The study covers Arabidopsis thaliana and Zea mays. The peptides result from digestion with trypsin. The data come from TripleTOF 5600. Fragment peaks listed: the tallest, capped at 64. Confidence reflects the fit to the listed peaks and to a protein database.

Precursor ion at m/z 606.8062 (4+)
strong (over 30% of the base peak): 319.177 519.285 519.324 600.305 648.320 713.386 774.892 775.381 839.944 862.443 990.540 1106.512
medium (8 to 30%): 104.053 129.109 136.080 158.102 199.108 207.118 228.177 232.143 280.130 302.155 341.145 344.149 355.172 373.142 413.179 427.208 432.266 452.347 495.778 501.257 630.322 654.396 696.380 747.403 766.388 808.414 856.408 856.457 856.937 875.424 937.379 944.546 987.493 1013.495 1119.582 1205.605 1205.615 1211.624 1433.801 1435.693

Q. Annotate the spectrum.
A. 232.14 y2 +GR, 319.18 y3 +S, 432.27 y4 +L, 519.29 y5 +S, 648.32 y6 +E, 747.40 y7 +V, 862.44 y8 +D, 990.54 y9 +K, 495.78 y9++, 1205.62 y11 +SQ, 774.89 y14++ +DDL, 856.41 y15++ +Y, 228.18 b2 +VK, 600.31 b5 +DQE, 713.39 b6 +I, 1106.51 b9 +YDD, 302.16 y3-NH3, 630.32 y6-H2O, 766.39 y14-NH3++, 696.38 b6-NH3, 344.15 int DDL, 373.14 int DQE, 775.38 y14++ isotope

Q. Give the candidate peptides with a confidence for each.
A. VKDQEIYDDLSQKDVESLSGR (prob. 99%)

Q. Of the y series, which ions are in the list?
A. y2, y3, y4, y5, y6, y7, y8, y9, y11, y14 and y15.

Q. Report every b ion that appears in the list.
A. b2, b5, b6 and b9.

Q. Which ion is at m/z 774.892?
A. Peak at m/z 774.892, assigned y14++: the last 14 residues (DDLSQKDVESLSGR), charge 2+.

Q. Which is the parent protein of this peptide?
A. CMP-sialic acid transporter 2 (LOC100283535, A0A804REM9, Zea mays), residues 6 to 26.